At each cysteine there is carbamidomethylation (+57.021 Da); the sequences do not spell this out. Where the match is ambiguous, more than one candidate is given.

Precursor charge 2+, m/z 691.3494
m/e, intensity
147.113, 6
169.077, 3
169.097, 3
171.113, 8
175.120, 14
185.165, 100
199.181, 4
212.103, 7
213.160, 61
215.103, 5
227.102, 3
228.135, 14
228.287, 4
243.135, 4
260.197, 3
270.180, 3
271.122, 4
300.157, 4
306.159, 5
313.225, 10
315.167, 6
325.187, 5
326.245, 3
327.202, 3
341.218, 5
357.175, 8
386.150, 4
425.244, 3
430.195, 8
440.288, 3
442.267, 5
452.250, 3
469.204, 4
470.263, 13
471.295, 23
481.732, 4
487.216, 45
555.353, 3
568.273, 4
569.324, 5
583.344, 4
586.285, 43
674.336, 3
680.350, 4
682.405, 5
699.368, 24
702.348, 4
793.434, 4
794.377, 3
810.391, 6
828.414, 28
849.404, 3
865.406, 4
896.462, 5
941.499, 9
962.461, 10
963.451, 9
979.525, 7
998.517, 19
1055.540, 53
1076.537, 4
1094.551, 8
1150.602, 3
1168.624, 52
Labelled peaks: y1 = 175.120 | y2 = 306.159 | y5 = 680.350 | y6 = 793.434 | y7 = 979.525 | y8 = 1094.551 | b5 = 702.348 | b6 = 849.404 | b7 = 963.451 | b8 = 1076.537 | b2-NH3 = 271.122 | b3-NH3 = 386.150
Leading candidate: MRDWLFNIMR
How sure: 90%
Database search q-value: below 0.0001
Taxon: Bombyx mori
Precursor neutral mass: 1380.684 Da

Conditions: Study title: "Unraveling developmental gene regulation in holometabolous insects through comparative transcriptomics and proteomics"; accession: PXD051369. Organism(s): Bombyx mori. Sample details: material: whole animal; time: pupa, day 3 post-pupation; stage: pupa. Enzyme: trypsin. Which instrument and fragmentation? Orbitrap Exploris 480 and HCD.